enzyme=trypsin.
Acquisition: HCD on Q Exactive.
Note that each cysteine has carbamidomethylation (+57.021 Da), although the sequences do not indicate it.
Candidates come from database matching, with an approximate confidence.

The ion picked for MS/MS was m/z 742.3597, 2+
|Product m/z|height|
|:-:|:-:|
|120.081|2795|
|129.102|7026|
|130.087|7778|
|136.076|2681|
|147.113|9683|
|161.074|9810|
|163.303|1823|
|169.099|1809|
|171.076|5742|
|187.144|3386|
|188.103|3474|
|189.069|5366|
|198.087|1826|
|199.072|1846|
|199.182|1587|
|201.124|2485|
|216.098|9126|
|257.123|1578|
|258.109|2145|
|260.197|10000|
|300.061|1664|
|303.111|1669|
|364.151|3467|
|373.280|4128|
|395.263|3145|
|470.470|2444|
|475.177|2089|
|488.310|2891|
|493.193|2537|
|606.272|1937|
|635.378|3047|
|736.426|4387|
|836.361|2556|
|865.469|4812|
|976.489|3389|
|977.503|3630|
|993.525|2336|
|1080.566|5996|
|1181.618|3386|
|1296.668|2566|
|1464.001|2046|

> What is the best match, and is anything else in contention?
{"GMNTSQETFDIIK": "99%"}

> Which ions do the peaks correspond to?
260.197: y2; 161.074: a2; 147.113: y1; 216.098: int. NT; 130.087: y1-NH3; 129.102: y1-H2O; 1080.566: y9; 189.069: b2; 865.469: y7; 736.426: y6; 373.280: y3; 188.103: int. NT-CO; 364.151: int. TFD; 976.489: y8-NH3; 1181.618: y10; 635.378: y5; 488.310: y4; 120.081: F immonium; 493.193: int. ETFD; 993.525: y8; 258.109: int. QE; 198.087: int. NT-H2O; 303.111: b3